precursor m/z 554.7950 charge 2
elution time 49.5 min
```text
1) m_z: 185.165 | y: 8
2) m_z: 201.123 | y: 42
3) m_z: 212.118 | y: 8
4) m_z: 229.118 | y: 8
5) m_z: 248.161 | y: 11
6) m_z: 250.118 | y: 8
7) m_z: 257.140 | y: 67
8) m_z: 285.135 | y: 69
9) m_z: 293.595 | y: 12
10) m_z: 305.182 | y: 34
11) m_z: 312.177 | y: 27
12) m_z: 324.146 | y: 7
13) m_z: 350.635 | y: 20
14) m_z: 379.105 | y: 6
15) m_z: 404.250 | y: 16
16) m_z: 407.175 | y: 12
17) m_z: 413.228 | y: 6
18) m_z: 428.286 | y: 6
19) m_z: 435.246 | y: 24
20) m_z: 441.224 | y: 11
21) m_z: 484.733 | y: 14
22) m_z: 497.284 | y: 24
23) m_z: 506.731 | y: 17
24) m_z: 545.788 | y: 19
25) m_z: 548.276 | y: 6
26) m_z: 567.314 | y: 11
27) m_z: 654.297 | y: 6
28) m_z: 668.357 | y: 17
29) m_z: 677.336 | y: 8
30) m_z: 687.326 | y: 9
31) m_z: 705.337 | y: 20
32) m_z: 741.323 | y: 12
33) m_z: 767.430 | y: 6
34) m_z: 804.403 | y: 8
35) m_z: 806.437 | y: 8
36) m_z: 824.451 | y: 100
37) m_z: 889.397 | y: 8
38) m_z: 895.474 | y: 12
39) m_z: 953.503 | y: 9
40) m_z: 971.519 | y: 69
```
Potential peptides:
1) HFGVTYVGTK, high, 99%
Cleavages seen: 8 of 9; Protein: Mitochondrial import receptor subunit TOM40 homolog (TOMM40, O96008); Taxon: Homo sapiens; Order not shown by the fragments: T9-K10
Annotated peaks:
```text
1) m_z: 185.165 | y: 8 | id: ?
2) m_z: 201.123 | y: 42 | id: int(VT)
3) m_z: 212.118 | y: 8 | id: ?
4) m_z: 229.118 | y: 8 | id: ?
5) m_z: 248.161 | y: 11 | id: y2
6) m_z: 250.118 | y: 8 | id: ?
7) m_z: 257.140 | y: 67 | id: a2
8) m_z: 285.135 | y: 69 | id: b2
9) m_z: 293.595 | y: 12 | id: ?
10) m_z: 305.182 | y: 34 | id: y3
11) m_z: 312.177 | y: 27 | id: ?
12) m_z: 324.146 | y: 7 | id: b3-H2O
13) m_z: 350.635 | y: 20 | id: ?
14) m_z: 379.105 | y: 6 | id: ?
15) m_z: 404.250 | y: 16 | id: y4
16) m_z: 407.175 | y: 12 | id: ?
17) m_z: 413.228 | y: 6 | id: a4
18) m_z: 428.286 | y: 6 | id: ?
19) m_z: 435.246 | y: 24 | id: ?
20) m_z: 441.224 | y: 11 | id: b4
21) m_z: 484.733 | y: 14 | id: ?
22) m_z: 497.284 | y: 24 | id: ?
23) m_z: 506.731 | y: 17 | id: ?
24) m_z: 545.788 | y: 19 | id: precursor-H2O^2
25) m_z: 548.276 | y: 6 | id: ?
26) m_z: 567.314 | y: 11 | id: y5
27) m_z: 654.297 | y: 6 | id: ?
28) m_z: 668.357 | y: 17 | id: y6
29) m_z: 677.336 | y: 8 | id: a6
30) m_z: 687.326 | y: 9 | id: b6-H2O
31) m_z: 705.337 | y: 20 | id: b6
32) m_z: 741.323 | y: 12 | id: ?
33) m_z: 767.430 | y: 6 | id: y7
34) m_z: 804.403 | y: 8 | id: b7
35) m_z: 806.437 | y: 8 | id: y8-H2O
36) m_z: 824.451 | y: 100 | id: y8
37) m_z: 889.397 | y: 8 | id: ?
38) m_z: 895.474 | y: 12 | id: ?
39) m_z: 953.503 | y: 9 | id: y9-H2O
40) m_z: 971.519 | y: 69 | id: y9
```

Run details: Sample source (organism): Homo sapiens. The sample: run type: fraction series; material: cell lysate tryptic digest; method: 2D SCX-RP UHPLC-MS/MS, long gradients; fraction: SCX 100 mM salt step. MS2 fragmentation method: HCD.